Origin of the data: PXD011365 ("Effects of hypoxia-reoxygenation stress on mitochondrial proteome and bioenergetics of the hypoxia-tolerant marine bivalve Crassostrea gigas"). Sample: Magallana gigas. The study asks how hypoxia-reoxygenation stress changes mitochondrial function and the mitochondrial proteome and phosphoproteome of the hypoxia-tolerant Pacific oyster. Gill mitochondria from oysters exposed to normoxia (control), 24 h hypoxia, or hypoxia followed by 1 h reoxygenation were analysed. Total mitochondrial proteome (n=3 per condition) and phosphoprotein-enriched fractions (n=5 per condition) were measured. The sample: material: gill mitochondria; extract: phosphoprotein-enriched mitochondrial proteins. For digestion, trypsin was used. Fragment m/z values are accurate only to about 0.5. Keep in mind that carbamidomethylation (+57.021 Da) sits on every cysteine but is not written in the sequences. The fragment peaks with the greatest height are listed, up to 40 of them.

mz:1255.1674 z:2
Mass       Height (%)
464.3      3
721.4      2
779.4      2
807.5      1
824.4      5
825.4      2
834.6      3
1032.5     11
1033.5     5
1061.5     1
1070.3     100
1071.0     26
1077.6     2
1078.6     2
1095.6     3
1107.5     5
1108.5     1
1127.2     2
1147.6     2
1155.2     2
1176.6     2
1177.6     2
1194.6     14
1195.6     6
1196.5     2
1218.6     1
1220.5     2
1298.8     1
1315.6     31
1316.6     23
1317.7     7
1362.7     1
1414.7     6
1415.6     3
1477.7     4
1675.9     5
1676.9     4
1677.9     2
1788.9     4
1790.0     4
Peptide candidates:
* EAGLPPGVINFVPADGPVFGDVITK (confidence 0.90)
PTMs: none
Calculated monoisotopic mass: 2508.3264 Da
Precursor mass error: -2.5 ppm
Bond coverage: 9 of 24
Observed mass: 2508.320 Da
Residues whose order the peaks leave open: E1-A2, G3-L4, P5-V8, N10-F11, P13-A14, G16-V18, F19-K25
Interpreted peaks: {"y21^2": 1070.3, "y13": 1315.6, "y13 M+1": 1316.6, "b12": 1194.6, "y10": 1032.5, "b12 M+1": 1195.6, "y14": 1414.7, "y10 M+1": 1033.5, "y16": 1675.9, "y17": 1788.9, "y17 M+1": 1790.0, "b15": 1477.7, "y16 M+1": 1676.9, "b11": 1095.6, "y14 M+1": 1415.6, "b9": 834.6, "b11-H2O": 1077.6, "b12-NH3": 1177.6, "y23^2": 1155.2, "y7": 779.4, "b12-H2O": 1176.6, "y11": 1147.6, "b8": 721.4, "b14": 1362.7}